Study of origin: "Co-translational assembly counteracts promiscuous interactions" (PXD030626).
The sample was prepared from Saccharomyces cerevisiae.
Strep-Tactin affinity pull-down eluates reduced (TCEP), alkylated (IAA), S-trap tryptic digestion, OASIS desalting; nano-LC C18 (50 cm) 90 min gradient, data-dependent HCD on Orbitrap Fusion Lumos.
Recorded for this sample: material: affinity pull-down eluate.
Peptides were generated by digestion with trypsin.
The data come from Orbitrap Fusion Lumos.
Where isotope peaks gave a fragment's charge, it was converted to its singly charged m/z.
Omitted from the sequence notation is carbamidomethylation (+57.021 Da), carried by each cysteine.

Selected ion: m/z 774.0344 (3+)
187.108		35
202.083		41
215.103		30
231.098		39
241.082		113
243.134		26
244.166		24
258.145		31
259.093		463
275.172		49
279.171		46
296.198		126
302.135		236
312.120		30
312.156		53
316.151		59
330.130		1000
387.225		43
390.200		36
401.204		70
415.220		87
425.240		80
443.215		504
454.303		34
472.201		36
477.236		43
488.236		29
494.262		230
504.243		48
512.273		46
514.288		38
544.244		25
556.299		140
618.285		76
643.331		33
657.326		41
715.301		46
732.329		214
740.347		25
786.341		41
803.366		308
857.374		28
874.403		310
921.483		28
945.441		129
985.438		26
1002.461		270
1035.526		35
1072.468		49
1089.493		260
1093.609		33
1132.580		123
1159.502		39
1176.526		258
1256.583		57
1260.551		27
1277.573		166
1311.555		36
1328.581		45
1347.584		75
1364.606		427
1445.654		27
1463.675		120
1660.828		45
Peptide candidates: no peptide assigned
Measured neutral mass: 2319.081 Da